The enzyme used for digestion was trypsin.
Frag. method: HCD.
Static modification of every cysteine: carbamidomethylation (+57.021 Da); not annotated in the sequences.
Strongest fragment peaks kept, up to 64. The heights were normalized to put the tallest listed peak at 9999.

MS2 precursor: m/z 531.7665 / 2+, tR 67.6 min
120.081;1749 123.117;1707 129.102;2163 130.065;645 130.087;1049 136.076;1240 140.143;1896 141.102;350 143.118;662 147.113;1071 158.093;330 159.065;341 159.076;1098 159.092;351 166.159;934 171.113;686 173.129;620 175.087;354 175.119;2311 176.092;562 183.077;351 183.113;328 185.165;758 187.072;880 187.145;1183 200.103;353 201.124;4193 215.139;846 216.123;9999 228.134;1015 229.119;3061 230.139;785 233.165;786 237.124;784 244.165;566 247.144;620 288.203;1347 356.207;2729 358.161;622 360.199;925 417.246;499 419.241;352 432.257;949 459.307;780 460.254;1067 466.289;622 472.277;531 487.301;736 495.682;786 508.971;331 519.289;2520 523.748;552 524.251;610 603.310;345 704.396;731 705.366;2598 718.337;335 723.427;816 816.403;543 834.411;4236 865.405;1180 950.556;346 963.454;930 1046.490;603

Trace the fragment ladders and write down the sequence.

For precursor m/z 531.7665 and charge 2+: neutral mass 1061.518 Da.

y series, reading in from the C-terminus, initial value water plus a proton (19.018):
y1 175.119: +156.101 = R
y 432.257: +257.138 = maybe E + K, or R + T; order not shown
y 519.289: +87.032 = S
y 705.366: +186.077 = W
y 834.411: +129.045 = E
y 963.454: +129.043 = E
The last y ion falls 99.07 short of MH+, which corresponds to V

We read the b series from the N-terminus, starting from a proton (1.007):
b2 229.119: +228.112 = maybe D + L/I, or E + V, or M + P; order not shown
b3 358.161: +129.042 = E

Combined: VEEWS<gap 257.138>R. These steps give only the mass of each gap.

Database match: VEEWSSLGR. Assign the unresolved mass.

- SLG: calculated 257.138, observed 257.138
Peptide mass: 1061.514 Da (calculated).

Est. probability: 99%
Fragment ions: {"834.41": "y7", "201.12": "a2", "229.12": "b2", "705.37": "y6", "519.29": "y5", "175.12": "y1", "432.26": "y4", "963.45": "y8", "358.16": "b3", "816.40": "y7-H2O", "159.09": "W immonium", "158.09": "y1-NH3"}